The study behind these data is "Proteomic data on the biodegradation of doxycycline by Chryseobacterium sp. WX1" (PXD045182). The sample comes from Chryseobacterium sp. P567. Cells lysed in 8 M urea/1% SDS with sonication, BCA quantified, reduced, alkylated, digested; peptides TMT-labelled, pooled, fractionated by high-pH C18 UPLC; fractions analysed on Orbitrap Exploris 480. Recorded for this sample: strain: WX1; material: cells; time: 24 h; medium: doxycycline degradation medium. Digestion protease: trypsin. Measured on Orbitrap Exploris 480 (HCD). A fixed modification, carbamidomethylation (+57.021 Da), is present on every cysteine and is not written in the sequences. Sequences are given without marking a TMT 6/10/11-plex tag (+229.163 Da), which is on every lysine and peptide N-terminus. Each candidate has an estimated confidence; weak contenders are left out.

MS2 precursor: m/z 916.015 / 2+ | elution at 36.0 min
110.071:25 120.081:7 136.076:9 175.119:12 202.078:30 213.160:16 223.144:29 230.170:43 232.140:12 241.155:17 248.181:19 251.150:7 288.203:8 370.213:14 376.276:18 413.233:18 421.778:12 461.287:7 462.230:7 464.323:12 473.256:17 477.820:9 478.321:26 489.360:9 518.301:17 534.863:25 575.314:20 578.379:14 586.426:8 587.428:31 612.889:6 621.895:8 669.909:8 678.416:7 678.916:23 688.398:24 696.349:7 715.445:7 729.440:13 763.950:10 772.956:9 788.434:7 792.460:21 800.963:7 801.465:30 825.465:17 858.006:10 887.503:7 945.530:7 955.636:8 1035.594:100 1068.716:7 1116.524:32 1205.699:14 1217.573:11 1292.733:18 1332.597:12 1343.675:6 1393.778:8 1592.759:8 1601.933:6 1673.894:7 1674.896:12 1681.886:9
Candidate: AGDTITVYYEIK (fairly confident, 90%)
Elemental formula: C79[13C]8H137N15[15N]2O25
Theoretical neutral mass: 1830.0181 Da
Bond coverage: 5 of 11
Observed mass: 1830.015 Da
Order not shown by the fragments: A1-D3, T4-T6, Y8-E10
Peak assignments:
  230.170 cleaved tag
  376.276 y1
  473.256 b3
  136.076 immonium Y
  489.360 y2
  788.434 b6
  887.503 b7